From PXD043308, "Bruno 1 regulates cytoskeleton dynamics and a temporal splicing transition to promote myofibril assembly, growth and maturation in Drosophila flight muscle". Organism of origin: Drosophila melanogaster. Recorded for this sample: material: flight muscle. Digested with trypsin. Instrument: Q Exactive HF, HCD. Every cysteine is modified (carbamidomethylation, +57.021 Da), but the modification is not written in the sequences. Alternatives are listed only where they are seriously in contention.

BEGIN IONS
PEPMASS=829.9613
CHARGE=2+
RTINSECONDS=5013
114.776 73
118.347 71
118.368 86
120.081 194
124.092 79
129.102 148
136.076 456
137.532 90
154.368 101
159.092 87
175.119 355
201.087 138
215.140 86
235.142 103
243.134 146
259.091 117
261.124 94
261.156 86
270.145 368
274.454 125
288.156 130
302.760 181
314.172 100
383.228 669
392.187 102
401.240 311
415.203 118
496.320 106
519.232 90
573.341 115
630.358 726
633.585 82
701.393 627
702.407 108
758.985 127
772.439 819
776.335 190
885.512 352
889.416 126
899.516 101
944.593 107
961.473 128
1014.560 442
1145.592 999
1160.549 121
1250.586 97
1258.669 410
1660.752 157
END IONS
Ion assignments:
  175.12 y1
  215.14 TL internal
  243.13 EL internal
  270.15 b3-H2O
  288.16 b3
  314.17 ELA internal
  383.23 b4-H2O
  401.24 b4
  496.32 b5-H2O
  573.34 y5
  630.36 y6
  701.39 y7
  772.44 y8
  885.51 y9
  1014.56 y10
  1145.59 y11
  1258.67 y12
Likeliest peptide: SVTLIMELAAGGELVR
Reliability: confident
Modified residues: none
Chemical formula: C72H127N19O23S
Monoisotopic mass: 1657.9073 Da
Error: +0.5 ppm
Explained intensity: 64%
Cleavages seen: 10 of 15
Organism: Drosophila melanogaster
Measured neutral mass: 1657.908 Da